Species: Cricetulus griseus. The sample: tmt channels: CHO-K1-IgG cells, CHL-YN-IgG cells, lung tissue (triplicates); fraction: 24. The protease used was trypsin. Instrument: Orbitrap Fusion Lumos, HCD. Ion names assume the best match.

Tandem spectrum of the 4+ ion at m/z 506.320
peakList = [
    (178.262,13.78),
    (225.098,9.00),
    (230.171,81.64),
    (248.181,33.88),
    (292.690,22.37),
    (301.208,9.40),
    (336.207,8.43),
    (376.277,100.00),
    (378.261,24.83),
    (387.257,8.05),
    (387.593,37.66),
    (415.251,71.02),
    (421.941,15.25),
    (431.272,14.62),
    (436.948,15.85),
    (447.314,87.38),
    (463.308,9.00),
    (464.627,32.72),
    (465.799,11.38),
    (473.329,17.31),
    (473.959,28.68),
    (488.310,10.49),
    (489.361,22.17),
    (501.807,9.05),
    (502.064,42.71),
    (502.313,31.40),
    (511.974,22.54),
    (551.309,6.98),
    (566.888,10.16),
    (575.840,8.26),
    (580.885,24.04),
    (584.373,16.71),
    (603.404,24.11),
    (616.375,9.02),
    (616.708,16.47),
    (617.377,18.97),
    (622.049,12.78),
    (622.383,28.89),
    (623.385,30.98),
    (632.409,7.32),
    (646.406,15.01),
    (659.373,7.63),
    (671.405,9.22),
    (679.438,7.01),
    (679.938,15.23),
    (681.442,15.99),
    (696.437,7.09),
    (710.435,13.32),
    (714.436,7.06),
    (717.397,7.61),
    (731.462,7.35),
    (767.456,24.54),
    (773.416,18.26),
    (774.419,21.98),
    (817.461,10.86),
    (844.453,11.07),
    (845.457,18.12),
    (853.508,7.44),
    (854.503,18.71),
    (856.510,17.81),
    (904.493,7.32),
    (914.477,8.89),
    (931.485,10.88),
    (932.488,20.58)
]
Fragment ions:
* 376.277 = y1 +K[TMT6plex]
* 489.361 = y2 +L
* 603.404 = y3 +N
* 731.462 = y4 +Q
* 580.885 = b4(2+)
* 387.593 = b4(3+)
* 646.406 = b5(2+) +M
* 431.272 = b5(3+)
* 710.435 = b6(2+) +Q
* 473.959 = b6(3+)
* 767.456 = b7(2+) +N
* 511.974 = b7(3+)
* 714.436 = y4-NH3
* 502.064 = precursor-NH3(4+)
* 230.171 = cleaved tag
* 502.313 = precursor-NH3(4+) isotope
Top candidate: [TMT6plex]-K[TMT6plex]K[TMT6plex]SEMQNLK[TMT6plex]
Chance of being right: 99%
PTMs: a TMT 6/10/11-plex tag on the N-terminus, a TMT 6/10/11-plex tag on K1, a TMT 6/10/11-plex tag on K2 and a TMT 6/10/11-plex tag on K9 | Molecular formula: C78[13C]16H164N18[15N]4O23S | Calculated mass: 2021.2479 Da | Share of listed intensity explained: 38% | Protein's organism: Cricetulus griseus | Measured neutral mass: 2021.251 Da | Residues whose order the peaks leave open: K1-E4